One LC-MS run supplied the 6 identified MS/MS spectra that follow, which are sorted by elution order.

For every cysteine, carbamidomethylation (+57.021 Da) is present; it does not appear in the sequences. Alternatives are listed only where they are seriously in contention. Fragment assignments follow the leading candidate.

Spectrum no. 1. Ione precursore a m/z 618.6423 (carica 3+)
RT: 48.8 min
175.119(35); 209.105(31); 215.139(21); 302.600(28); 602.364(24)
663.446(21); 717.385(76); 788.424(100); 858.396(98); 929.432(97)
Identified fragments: y1 +R at 175.119 | y6 at 602.364 | y7 +D at 717.385 | y8 +A at 788.424 | b8 at 858.396 | b9 +A at 929.432 | int AH at 209.105 | int LT at 215.139
Candidate: DAARSELDAHADALTAAR
Estimated probability: 90%
Matched intensity: 91%
Precursor neutral mass: 1852.905 Da

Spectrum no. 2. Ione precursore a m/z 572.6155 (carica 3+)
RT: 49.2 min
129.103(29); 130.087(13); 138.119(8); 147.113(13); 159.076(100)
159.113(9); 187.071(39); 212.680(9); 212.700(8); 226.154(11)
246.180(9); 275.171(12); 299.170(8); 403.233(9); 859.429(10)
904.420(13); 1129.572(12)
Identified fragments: y1 +K at 147.113 | y2 +V at 246.180 | y8 at 904.420 | y10 +PK at 1129.572 | b2 +DA at 187.071 | y1-H2O at 129.103 | y1-NH3 at 130.087 | a2 at 159.076 | int PK at 226.154
Candidate: DAETGLPKEDEDGIVK
Estimated probability: 90%
Matched intensity: 77%
Precursor neutral mass: 1714.825 Da

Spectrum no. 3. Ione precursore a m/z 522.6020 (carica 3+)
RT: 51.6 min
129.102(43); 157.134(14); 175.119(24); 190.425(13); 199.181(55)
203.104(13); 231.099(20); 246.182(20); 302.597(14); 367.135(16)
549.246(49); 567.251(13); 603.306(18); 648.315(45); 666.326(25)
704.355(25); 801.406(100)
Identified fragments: y1 +R at 175.119 | y5 at 603.306 | y6 +T at 704.355 | y7 +P at 801.406 | b4 at 367.135 | b6 +VT at 567.251 | b7 +V at 666.326 | b6-H2O at 549.246 | b7-H2O at 648.315 | int TE-CO at 203.104 | int TE at 231.099
Candidate: GGHDVTVVPTEDALR
Estimated probability: 99%
Matched intensity: 69%
Precursor neutral mass: 1564.784 Da

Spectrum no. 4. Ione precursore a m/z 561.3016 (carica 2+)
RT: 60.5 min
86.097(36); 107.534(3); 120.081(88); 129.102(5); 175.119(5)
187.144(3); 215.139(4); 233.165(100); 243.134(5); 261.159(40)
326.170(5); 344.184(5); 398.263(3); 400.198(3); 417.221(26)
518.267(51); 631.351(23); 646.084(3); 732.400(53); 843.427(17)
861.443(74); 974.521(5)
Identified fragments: y1 +R at 175.119 | y4 +GQG at 417.221 | y5 +T at 518.267 | y6 +L at 631.351 | y7 +T at 732.400 | y8 +E at 861.443 | y9 +L at 974.521 | b2 +FL at 261.159 | y4-NH3 at 400.198 | y8-H2O at 843.427 | a2 at 233.165 | int TL-CO at 187.144 | int TL at 215.139 | int LE at 243.134 | int LET-H2O at 326.170 | int LET at 344.184 | immonium L/I at 86.097 | immonium F at 120.081
Candidate: FLETLTGQGR
Estimated probability: 99%
Matched intensity: 97%
Precursor neutral mass: 1120.589 Da

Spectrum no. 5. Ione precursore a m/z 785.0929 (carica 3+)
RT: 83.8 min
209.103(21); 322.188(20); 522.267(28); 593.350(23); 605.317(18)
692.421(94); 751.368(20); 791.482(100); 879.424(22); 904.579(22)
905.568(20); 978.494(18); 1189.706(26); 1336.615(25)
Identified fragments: y5 at 593.350 | y6 +V at 692.421 | y7 +V at 791.482 | y8 +L at 904.579 | y11 +GDL at 1189.706 | b2 +HA at 209.103 | b3 +I at 322.188 | b5 +AE at 522.267 | b7 +TQ at 751.368 | b8 +Q at 879.424 | b9 +V at 978.494 | b13 at 1336.615
Candidate: HAIAETQQVDAGDLLVVIRPAH
Estimated probability: 99%
Matched intensity: 92%
Precursor neutral mass: 2352.257 Da

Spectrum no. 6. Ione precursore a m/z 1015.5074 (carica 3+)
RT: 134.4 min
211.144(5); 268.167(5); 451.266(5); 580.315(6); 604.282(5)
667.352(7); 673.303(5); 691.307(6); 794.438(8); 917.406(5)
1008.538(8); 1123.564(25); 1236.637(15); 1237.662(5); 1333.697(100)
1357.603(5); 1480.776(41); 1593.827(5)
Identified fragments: y3 +YLR at 451.266 | y4 +E at 580.315 | y6 +TL at 794.438 | y8 +DV at 1008.538 | y9 +D at 1123.564 | y10 +I at 1236.637 | y11 +P at 1333.697 | y11++ at 667.352 | y12 +F at 1480.776 | y13 +I at 1593.827 | b6 at 604.282 | b7 +S at 691.307 | b9 +PE at 917.406 | b3-H2O at 268.167 | b7-H2O at 673.303 | int PI at 211.144
Candidate: ATIGNM[+15.9949]SPEFGSTAAIFPIDDVTLEYLR
Estimated probability: 90%
Matched intensity: 96%
Precursor neutral mass: 3043.500 Da

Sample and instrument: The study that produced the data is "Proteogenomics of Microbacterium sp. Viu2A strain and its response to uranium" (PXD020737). organism=Microbacterium sp. The sample: strain: Viu2A. Digestion of the proteins employed trypsin. Instrument for these spectra: Q Exactive HF.